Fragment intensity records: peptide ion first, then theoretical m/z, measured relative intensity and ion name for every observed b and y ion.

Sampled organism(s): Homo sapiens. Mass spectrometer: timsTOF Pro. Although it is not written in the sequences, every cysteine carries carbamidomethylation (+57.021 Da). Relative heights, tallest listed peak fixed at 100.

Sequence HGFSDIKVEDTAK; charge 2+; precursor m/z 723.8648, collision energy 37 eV
(218.15; 54) [y2]  (319.20; 100) [y3]  (342.16; 79) [b3]  (434.22; 82) [y4]  (544.22; 41) [b5]  (657.30; 45) [b6]  (662.34; 18) [y6]  (790.43; 39) [y7]
(903.51; 18) [y8]  (1013.51; 91) [b9]  (1105.57; 55) [y10]  (1309.66; 20) [y12]

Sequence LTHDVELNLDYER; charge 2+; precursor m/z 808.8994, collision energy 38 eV
(467.22; 92) [y3]  (566.29; 68) [b5]  (582.25; 86) [y4]  (808.42; 100) [b7]  (809.38; 98) [y6]  (922.46; 25) [y7]  (1051.51; 49) [y8]  (1150.57; 56) [y9]

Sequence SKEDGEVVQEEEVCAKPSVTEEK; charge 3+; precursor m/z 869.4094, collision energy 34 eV
(345.18; 18) [b3]  (574.78; 45) [y10++]  (605.31; 38) [y5]  (646.27; 34) [b6]  (688.84; 62) [y12++]  (753.36; 100) [y13++]  (789.40; 42) [y7]  (817.88; 88) [y14++]
(844.40; 53) [b8]  (881.91; 46) [y15++]  (917.49; 19) [y8]  (931.45; 55) [y16++]  (972.46; 15) [b9]  (988.53; 58) [y9]  (1001.46; 97) [b18++]  (1074.01; 53) [y19++]
(1101.52; 58) [b20++]  (1131.53; 57) [y20++]  (1166.04; 31) [b21++]  (1196.05; 74) [y21++]  (1230.55; 78) [b11]  (1458.66; 78) [b13]

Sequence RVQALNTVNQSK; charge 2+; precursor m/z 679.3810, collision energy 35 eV
(455.27; 64) [b4]  (476.25; 55) [y4]  (568.36; 100) [b5]  (783.45; 44) [b7]  (882.52; 62) [b8]  (1124.62; 38) [b10]

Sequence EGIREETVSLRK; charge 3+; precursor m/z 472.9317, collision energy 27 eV
(293.15; 17) [b5++]  (303.21; 4) [y2]  (416.30; 17) [y3]  (503.33; 64) [y4]  (559.32; 36) [y9++]  (585.30; 10) [b5]  (602.40; 100) [y5]  (615.86; 13) [y10++]
(635.84; 19) [b11++]  (644.37; 39) [y11++]  (703.45; 31) [y6]  (714.34; 24) [b6]  (815.39; 34) [b7]  (832.49; 25) [y7]  (914.46; 9) [b8]

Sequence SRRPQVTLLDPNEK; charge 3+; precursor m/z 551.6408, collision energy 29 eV
(276.16; 30) [y2]  (390.20; 24) [y3]  (400.24; 13) [b3]  (413.24; 21) [b7++]  (469.78; 16) [b8++]  (487.25; 51) [y4]  (497.29; 9) [b4]  (526.32; 14) [b9++]
(583.84; 100) [b10++]  (602.28; 20) [y5]  (625.35; 10) [b5]  (632.36; 14) [b11++]  (689.38; 15) [b12++]  (705.39; 11) [y12++]  (715.36; 10) [y6]  (753.90; 27) [b13++]
(929.49; 13) [y8]